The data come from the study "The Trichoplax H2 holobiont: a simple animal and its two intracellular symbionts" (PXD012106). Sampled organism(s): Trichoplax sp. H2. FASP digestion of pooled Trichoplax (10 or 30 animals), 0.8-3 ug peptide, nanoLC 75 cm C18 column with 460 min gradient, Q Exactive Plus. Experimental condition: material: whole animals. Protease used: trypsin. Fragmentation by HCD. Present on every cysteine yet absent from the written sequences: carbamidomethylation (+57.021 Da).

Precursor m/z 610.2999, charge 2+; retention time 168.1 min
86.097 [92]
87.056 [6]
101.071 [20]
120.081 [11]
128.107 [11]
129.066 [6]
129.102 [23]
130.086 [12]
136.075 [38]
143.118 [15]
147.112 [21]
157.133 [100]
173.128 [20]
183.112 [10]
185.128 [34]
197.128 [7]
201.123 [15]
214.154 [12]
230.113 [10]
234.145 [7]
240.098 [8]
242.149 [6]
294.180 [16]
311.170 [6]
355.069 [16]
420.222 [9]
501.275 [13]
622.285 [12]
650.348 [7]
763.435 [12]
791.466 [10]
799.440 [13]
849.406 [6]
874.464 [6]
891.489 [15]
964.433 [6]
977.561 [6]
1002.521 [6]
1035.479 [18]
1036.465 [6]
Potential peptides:
* AIADNISDWSK, probability 99%
Modifications: none
Formula: C53H82N14O19
Calculated mass: 1218.5881 Da
Mass error: -2.3 ppm
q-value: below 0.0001
Protein: Triosephosphate isomerase (TRIADDRAFT_38509, B3SCI7)
Residues: 149-159
Order not fixed by the main ion series: A1-I2, N5-I6, S7-D8
Matched peaks: y_1 (147.112); y_2 (234.145); y_3 (420.222); y_5 (622.285); y_7 (849.406); y_8 (964.433); y_9 (1035.479); b_2 (185.128); y_1-H2O (129.102); y_1-NH3 (130.086); a_2 (157.133); internal IS-CO (173.128); internal IS-H2O (183.112); internal IS (201.123); imm L/I (86.097); imm N (87.056)